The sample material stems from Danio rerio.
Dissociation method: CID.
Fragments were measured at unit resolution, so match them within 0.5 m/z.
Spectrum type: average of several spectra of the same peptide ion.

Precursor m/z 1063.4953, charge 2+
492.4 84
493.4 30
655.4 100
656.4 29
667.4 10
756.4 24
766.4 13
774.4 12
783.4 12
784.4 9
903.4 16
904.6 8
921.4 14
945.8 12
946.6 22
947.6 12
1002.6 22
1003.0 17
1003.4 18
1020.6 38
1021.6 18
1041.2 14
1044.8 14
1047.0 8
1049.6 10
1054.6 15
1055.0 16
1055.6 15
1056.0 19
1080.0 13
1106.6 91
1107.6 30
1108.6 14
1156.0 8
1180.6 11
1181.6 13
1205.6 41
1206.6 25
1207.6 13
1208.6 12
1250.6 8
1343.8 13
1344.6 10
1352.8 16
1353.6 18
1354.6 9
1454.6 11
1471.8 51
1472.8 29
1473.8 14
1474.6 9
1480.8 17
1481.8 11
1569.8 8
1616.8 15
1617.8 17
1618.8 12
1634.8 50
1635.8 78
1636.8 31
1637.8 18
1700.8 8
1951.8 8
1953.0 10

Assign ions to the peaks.
y4: 492.4
y5: 655.4
y6: 783.4
y7: 946.6
y8: 1106.6
y9: 1205.6
y10: 1352.8
y12: 1480.8
b8: 774.4
b10: 1020.6
b11: 1180.6
b12: 1343.8
b13: 1471.8
b14: 1634.8
b17: 1951.8
y6-NH3: 766.4
b8-H2O: 756.4
b10-H2O: 1002.6
b14-H2O: 1616.8
b14-NH3: 1617.8
precursor-H2O(2+): 1054.6
y4 M+1: 493.4
y5 M+1: 656.4
y7 M+1: 947.6
b10 M+1: 1021.6
y8 M+1: 1107.6
y9 M+1: 1206.6
b13 M+1: 1472.8
y12 M+1: 1481.8
b14-NH3 M+1: 1618.8
b17 M+1: 1953.0

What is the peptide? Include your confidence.
SIQVMSGAFVC(cam)YQYPGYR
Confidence: 0.99
Competing matches: none

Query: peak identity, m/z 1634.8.
The annotation at m/z 1634.8 is b14, which stands for the first 14 residues (SIQVMSGAFVCYQY), charge 1+.

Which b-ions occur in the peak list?
b8, b10, b11, b12, b13, b14 and b17.